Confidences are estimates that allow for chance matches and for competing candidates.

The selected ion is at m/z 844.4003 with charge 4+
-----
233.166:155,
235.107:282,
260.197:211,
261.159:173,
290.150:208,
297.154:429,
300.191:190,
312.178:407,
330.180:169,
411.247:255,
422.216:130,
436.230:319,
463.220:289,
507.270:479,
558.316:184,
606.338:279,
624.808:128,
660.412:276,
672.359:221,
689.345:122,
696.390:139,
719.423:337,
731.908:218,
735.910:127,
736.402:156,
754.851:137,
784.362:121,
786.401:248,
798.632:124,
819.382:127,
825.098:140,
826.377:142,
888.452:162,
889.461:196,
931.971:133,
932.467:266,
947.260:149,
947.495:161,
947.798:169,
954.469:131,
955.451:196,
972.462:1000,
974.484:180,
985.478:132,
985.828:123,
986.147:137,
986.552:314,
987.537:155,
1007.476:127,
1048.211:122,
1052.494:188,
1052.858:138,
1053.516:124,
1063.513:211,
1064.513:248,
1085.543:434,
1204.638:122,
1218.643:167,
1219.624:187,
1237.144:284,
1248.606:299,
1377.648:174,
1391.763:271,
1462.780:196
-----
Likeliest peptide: SVLGGDCLLKFSLDVCEAM[Oxidation]EYLEGNNFVHR - 90%
Precursor error: -1.8 ppm
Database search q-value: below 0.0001
From protein: Tyrosine-protein kinase CSK (CSK, P41240)
Protein's organism: Homo sapiens
Order taken from the database: S1-V2, G4-K10, F11-M19, H29-R30
Peak annotations: 312.18 is y2 +HR, 411.25 is y3 +V, 558.32 is y4 +F, 672.36 is y5 +N, 786.40 is y6 +N, 422.22 is y7^2+ +G, 972.46 is y8 +E, 1085.54 is y9 +L, 1248.61 is y10 +Y, 624.81 is y10^2+, 1377.65 is y11 +E, 1063.51 is y28^3+, 300.19 is b3 +SVL, 986.55 is b10, 954.47 is y8-H2O, 955.45 is y8-NH3, 463.22 is internal-FSLD

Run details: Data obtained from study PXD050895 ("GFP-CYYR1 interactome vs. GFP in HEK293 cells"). Sample species: Homo sapiens. Conditions of this sample: strain: HEK293; material: cell lysate; extract: GFP-Trap affinity pull-down. Protease used: trypsin. The instrument in this experiment was Q Exactive HF-X; ions were fragmented by HCD.